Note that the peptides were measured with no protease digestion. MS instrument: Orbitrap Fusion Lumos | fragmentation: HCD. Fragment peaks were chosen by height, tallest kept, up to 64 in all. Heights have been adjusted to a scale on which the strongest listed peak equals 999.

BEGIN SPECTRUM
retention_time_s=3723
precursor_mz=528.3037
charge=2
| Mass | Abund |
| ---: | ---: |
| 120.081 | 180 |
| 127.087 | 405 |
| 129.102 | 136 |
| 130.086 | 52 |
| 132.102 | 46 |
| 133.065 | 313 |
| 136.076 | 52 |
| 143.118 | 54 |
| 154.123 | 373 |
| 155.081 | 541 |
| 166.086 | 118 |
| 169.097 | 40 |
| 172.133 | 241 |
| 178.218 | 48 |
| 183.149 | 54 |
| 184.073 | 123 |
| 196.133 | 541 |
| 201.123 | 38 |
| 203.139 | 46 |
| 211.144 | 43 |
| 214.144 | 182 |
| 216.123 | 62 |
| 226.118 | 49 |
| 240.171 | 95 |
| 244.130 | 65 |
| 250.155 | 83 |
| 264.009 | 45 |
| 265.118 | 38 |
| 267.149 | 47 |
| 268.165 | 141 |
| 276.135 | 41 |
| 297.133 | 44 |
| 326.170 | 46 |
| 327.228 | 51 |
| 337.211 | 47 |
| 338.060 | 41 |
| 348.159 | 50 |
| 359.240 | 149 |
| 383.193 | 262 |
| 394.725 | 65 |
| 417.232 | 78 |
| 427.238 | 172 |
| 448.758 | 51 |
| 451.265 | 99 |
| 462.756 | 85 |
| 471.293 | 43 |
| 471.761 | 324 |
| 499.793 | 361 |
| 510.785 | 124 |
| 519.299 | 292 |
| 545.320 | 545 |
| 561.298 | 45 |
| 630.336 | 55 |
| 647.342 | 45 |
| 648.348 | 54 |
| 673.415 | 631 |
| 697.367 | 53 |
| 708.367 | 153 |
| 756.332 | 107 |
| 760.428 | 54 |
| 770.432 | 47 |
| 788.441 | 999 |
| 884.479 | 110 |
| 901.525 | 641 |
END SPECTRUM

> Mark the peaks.
788.441: y6 | 901.525: y7 | 673.415: y5 | 545.320: y4 | 155.081: b2 | 127.087: a2 | 499.793: y8 2+ | 519.299: precursor-H2O 2+ | 383.193: b4 | 427.238: b7 2+ | 359.240: y3 | 268.165: b3 | 451.265: y7 2+ | 240.171: a3 | 462.756: b8 2+ | 250.155: b3-H2O | 394.725: y6 2+ | 244.130: int(DK) | 183.149: int(PL-CO) | 697.367: b6 | 770.432: y6-H2O | 337.211: y5 2+ | 203.139: y2 | 326.170: int(PLD) | 132.102: y1 | 211.144: int(PL)

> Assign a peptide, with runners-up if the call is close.
1. GPLDKWRAL	0.99

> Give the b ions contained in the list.
b2, b3, b4, b6, b7 and b8.

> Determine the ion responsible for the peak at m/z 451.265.
For m/z 451.265, the assignment is y7 2+: the last 7 residues (LDKWRAL), charge 2+.

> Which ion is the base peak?
The ion at m/z 788.441 is y6, corresponding to the last 6 residues (DKWRAL), charge 1+.

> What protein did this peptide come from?
Large ribosomal subunit protein uL16 (RPL10, P27635), residues 204 to 212.